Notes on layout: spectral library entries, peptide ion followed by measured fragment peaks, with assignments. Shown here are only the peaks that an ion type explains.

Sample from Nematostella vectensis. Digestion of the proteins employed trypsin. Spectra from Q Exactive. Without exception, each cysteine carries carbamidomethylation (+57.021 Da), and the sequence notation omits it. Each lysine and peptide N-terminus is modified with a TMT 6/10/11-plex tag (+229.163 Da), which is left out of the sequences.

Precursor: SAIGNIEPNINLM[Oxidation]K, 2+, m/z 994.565
230.169: 100 <intact tag>; 289.206: 5 <a1>; 317.201: 23 <b1>;
360.243: 11 <a2>; 376.274: 35 <y1>; 388.238: 46 <b2>;
439.230: 4 <int. PNIN>; 459.311: 23 <y2-CH4SO>; 473.327: 14 <a3>;
501.322: 26 <b3>; 523.311: 6 <y2>; 558.342: 12 <b4>;
572.395: 7 <y3-CH4SO>; 644.391: 9 <a5>; 672.385: 34 <b5>;
686.438: 14 <y4-CH4SO>; 750.438: 5 <y4>; 757.476: 9 <a6>;
785.468: 18 <b6>; 886.515: 5 <a7>; 914.509: 38 <b7>;
962.564: 15 <parent-CH4SO 2+>; 1010.616: 32 <y7-CH4SO>; 1074.616: 6 <y7>;
1125.610: 5 <b9>; 1139.658: 8 <y8-CH4SO>; 1238.685: 4 <b10>;
1423.801: 5 <y11-CH4SO>
Confidence in the match: secure

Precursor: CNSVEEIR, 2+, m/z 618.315
102.055: 17 <E immonium>; 112.087: 6 <R-NH3 immonium>; 158.092: 15 <y1-NH3>;
175.118: 70 <y1>; 230.169: 31 <intact tag>; 241.081: 2 <int. EE-H2O>;
259.091: 6 <int. EE>; 270.192: 1 <y2-H2O>; 271.175: 15 <y2-NH3>;
288.202: 100 <y2>; 362.204: 9 <a1>; 390.199: 15 <b1>;
400.216: 2 <y3-NH3>; 417.244: 12 <y3>; 476.248: 2 <a2>;
504.242: 8 <b2>; 529.261: 2 <y4-NH3>; 546.286: 3 <y4>;
563.279: 4 <a3>; 573.266: 4 <b3-H2O>; 591.273: 27 <b3>;
645.359: 3 <y5>; 662.346: 9 <a4>; 672.335: 3 <b4-H2O>;
690.341: 24 <b4>; 732.386: 5 <y6>; 791.388: 6 <a5>;
802.355: 2 <b5-NH3>; 819.383: 46 <b5>; 829.399: 4 <y7-NH3>;
846.427: 12 <y7>; 920.431: 14 <a6>; 948.425: 67 <b6>
Confidence in the match: secure

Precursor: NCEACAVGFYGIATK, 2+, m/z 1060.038
120.081: 9 <F immonium>; 133.042: 2 <C(cam) immonium>; 136.075: 7 <Y immonium>;
230.169: 100 <intact tag>; 232.074: 2 <int. AC>; 316.217: 9 <a1>;
344.211: 30 <b1>; 361.116: 3 <int. CEA>; 368.159: 2 <int. GFY>;
376.274: 47 <y1>; 425.180: 3 <int. GFYG>; 459.310: 2 <y2-H2O>;
476.247: 10 <a2>; 477.321: 39 <y2>; 504.242: 13 <b2>;
548.358: 45 <y3>; 605.288: 14 <a3>; 633.283: 32 <b3>;
661.442: 7 <y4>; 676.325: 6 <a4>; 704.320: 19 <b4>;
718.462: 22 <y5>; 836.354: 11 <a5>; 864.349: 28 <b5>;
881.525: 14 <y6>; 907.392: 8 <a6>; 935.387: 33 <b6>;
1006.457: 4 <a7>; 1028.594: 5 <y7>; 1034.455: 24 <b7>;
1085.614: 21 <y8>; 1091.476: 15 <b8>; 1184.683: 6 <y9>;
1210.550: 4 <a9>; 1238.545: 9 <b9>; 1255.720: 4 <y10>;
1401.607: 4 <b10>; 1415.752: 3 <y11>; 1458.627: 5 <b11>;
1486.787: 3 <y12>; 1571.711: 3 <b12>
Confidence in the match: secure